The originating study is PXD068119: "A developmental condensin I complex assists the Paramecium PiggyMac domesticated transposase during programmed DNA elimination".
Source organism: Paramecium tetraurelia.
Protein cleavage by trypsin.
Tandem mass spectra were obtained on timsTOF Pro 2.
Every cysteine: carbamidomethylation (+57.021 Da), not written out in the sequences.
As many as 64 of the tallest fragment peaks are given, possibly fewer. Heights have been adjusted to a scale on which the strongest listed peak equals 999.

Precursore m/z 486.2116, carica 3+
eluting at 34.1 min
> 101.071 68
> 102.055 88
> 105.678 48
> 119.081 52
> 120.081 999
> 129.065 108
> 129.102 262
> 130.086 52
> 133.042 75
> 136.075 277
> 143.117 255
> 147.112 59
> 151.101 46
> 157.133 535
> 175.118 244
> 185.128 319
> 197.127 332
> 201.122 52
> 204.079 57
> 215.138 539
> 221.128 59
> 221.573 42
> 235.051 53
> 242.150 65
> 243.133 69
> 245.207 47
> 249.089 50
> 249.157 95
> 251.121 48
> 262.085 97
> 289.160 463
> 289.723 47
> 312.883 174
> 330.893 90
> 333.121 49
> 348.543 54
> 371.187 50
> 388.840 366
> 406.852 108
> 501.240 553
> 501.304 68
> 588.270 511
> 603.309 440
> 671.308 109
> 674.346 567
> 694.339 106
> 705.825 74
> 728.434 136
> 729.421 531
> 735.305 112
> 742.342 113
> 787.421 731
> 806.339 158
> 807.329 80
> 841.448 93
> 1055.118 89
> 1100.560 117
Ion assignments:
175.118 → y1
289.160 → y2
501.240 → y4
251.121 → y4²⁺
588.270 → y5
735.305 → y6
806.339 → y7
243.133 → b2
671.308 → y6-CH4SO
742.342 → y7-CH4SO
102.055 → a1
215.138 → a2
333.121 → int(TCA)
120.081 → imm F
133.042 → imm C(cam)
Top candidate: EIFTCAM[+15.9949]SPDNR
Conf.: 99%
Elemental formula: C59H93N17O22S2
Calculated mass: 1455.6123 Da
Precursor error: +0.5 ppm
Intensity explained: 37%
Bonds covered: 7 of 11
Observed mass: 1455.613 Da